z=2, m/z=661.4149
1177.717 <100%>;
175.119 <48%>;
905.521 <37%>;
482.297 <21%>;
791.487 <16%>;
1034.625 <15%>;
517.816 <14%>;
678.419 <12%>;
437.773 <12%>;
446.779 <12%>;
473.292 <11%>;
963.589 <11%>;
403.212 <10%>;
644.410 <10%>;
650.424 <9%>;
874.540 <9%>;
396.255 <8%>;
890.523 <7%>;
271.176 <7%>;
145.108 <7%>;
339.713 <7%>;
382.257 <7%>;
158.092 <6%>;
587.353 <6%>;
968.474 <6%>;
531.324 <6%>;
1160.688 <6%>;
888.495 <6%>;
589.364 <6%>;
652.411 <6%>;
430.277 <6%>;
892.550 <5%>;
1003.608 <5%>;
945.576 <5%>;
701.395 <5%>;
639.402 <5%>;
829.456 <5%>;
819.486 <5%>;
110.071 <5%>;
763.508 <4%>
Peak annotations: 175.12 = y1 | 430.28 = y4 | 531.32 = y5 | 644.41 = y6 | 905.52 = y8 | 678.42 = b3 | 396.26 = b4++ | 892.55 = b5 | 446.78 = b5++ | 963.59 = b6 | 482.30 = b6++ | 1034.63 = b7 | 517.82 = b7++ | 158.09 = y1-NH3 | 271.18 = y2-NH3 | 888.50 = y8-NH3 | 874.54 = b5-H2O | 437.77 = b5-H2O++ | 945.58 = b6-H2O | 473.29 = b6-H2O++ | 650.42 = a3 | 652.41 = precursor-H2O++ | 145.11 = tag ion
Possible identities:
1. [iTRAQ4plex]-K[iTRAQ4plex]NFLTAAIR (prob. 0.99)
Precursor mass error: +2.3 ppm
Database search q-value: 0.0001
Source protein: Sterol-4-alpha-carboxylate 3-dehydrogenase, decarboxylating (Nsdhl, Q9R1J0)
Taxon: Mus musculus

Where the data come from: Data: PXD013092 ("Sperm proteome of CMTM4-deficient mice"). Sample from Mus musculus. Enzymatic digestion was performed using trypsin. Instrument of acquisition: Q Exactive.